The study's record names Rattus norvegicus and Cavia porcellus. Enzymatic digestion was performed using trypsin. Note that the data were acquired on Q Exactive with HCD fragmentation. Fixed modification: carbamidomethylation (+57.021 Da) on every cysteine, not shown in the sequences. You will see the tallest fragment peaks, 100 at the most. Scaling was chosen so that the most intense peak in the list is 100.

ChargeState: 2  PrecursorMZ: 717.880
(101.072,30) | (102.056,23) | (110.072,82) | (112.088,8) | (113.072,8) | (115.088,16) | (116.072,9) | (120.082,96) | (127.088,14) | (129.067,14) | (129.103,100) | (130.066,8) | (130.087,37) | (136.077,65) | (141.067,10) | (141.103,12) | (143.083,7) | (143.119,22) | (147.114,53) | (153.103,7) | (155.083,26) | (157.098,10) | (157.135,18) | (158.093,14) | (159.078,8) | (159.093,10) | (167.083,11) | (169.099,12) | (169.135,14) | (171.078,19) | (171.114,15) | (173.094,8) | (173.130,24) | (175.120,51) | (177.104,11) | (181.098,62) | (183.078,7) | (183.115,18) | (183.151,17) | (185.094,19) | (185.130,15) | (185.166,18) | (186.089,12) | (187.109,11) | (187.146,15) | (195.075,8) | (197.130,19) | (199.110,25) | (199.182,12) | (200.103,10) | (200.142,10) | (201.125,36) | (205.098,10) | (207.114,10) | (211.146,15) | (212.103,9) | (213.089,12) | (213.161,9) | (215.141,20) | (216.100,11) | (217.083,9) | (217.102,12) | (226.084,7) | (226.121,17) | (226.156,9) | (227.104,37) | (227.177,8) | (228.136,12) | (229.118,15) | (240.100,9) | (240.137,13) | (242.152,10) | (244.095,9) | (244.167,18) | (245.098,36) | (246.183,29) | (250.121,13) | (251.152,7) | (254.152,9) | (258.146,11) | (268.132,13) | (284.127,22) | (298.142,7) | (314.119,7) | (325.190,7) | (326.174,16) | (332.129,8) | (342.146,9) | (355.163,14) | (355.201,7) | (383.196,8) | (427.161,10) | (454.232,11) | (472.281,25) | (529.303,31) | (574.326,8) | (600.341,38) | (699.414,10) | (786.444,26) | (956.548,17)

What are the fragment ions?
102.056 = imm E | 120.082 = imm F | 129.103 = y1-H2O | 130.087 = y1-NH3 | 147.114 = y1 | 181.098 = b2-CH4SO | 217.102 = a2 | 226.121 = internal AGP | 228.136 = internal VAG | 240.137 = internal GIS-H2O | 245.098 = b2 | 246.183 = y2 | 258.146 = internal GIS | 268.132 = b3-CH4SO | 284.127 = internal GPE | 314.119 = b3-H2O | 325.190 = internal VAGP | 326.174 = internal PEV | 332.129 = b3 | 355.163 = internal AGPE | 383.196 = internal GPEV | 472.281 = y4 | 529.303 = y5 | 600.341 = y6 | 699.414 = y7 | 786.444 = y8 | 956.548 = y10

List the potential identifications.
M(ox)PSFGISVAGPEVK
How sure: confident

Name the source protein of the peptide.
Periaxin (Prx, Q63425, Rattus norvegicus), residues 423 to 436.